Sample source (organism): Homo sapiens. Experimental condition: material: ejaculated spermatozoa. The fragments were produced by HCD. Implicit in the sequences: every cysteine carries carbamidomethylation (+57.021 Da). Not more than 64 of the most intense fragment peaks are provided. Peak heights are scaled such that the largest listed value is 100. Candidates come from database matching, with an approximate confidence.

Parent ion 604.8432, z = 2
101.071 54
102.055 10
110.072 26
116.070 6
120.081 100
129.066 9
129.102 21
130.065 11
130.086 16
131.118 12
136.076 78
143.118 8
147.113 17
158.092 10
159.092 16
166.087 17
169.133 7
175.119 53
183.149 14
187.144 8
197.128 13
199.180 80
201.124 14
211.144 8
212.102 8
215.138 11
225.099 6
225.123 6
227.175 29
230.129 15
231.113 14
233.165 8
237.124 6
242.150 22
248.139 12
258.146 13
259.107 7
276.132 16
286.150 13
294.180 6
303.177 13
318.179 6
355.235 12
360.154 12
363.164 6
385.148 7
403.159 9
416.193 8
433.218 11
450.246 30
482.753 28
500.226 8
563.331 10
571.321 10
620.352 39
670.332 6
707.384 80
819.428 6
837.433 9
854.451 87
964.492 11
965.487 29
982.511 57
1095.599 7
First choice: ILQFSGLFQR (99%)
Formula: C57H89N15O14; Error: +0.4 ppm; Bonds covered: 9 of 9; Organism: Homo sapiens
Explained peaks: {"175.119": "y1+ +R", "303.177": "y2+ +Q", "450.246": "y3+ +F", "563.331": "y4+ +L", "620.352": "y5+ +G", "707.384": "y6+ +S", "854.451": "y7+ +F", "982.511": "y8+ +Q", "1095.599": "y9+ +L", "227.175": "b2+ +IL", "355.235": "b3+ +Q", "158.092": "y1-NH3+", "286.150": "y2-NH3+", "433.218": "y3-NH3+", "837.433": "y7-NH3+", "964.492": "y8-H2O+", "965.487": "y8-NH3+", "482.753": "y8-H2O++", "571.321": "b5-H2O+", "199.180": "a2+", "242.150": "int. LQ", "248.139": "int. QF-CO", "258.146": "int. SGL", "276.132": "int. QF", "318.179": "int. GLF", "363.164": "int. QFS", "101.071": "imm(Q)", "120.081": "imm(F)"}